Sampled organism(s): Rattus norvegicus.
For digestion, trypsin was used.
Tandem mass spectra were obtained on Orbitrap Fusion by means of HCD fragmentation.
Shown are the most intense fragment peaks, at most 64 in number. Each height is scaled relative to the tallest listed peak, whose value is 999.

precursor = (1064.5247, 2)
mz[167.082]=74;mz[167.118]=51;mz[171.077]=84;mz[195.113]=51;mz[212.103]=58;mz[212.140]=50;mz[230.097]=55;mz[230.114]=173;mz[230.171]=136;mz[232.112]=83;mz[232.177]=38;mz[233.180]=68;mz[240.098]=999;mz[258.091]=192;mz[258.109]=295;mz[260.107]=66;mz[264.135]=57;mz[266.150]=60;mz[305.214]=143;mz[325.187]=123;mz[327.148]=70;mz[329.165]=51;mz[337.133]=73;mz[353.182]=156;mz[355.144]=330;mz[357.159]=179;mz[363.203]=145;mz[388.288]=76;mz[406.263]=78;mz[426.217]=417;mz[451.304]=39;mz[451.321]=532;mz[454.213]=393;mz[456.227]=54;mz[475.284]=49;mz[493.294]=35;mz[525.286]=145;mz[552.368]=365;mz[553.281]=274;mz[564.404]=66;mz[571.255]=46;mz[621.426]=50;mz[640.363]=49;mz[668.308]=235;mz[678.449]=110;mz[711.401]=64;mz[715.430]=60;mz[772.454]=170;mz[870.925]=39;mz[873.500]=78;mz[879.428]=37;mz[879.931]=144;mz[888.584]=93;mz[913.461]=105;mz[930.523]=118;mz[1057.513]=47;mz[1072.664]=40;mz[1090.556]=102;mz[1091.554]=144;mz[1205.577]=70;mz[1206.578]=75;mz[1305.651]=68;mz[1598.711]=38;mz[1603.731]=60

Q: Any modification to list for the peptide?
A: Yes - acetylation on the N-terminus, carbamidomethylation on C7, carbamidomethylation on C11 and a TMTpro tag on K17.

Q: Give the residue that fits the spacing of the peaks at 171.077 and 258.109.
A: Gap 87.032: serine (S), residue mass 87.032.

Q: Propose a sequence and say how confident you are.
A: (ac)-AGSLPPC(cam)VVDC(cam)GTGYTK(tmtpro) (99%)

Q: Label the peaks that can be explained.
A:
451.32  y1
552.37  y2
715.43  y3
772.45  y4
873.50  y5
930.52  y6
1090.56  y7
1205.58  y8
879.43  y13^2
171.08  b2
258.11  b3
870.93  y13-NH3^2
240.10  b3-H2O
353.18  b4-H2O
230.11  a3
355.14  internal PPC(cam)
357.16  internal PC(cam)V
454.21  internal PPC(cam)V
456.23  internal PC(cam)VV
553.28  internal PPC(cam)VV
571.26  internal PC(cam)VVD
668.31  internal PPC(cam)VVD
305.21  cleaved tag
1206.58  y8 iso1

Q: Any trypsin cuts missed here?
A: Zero.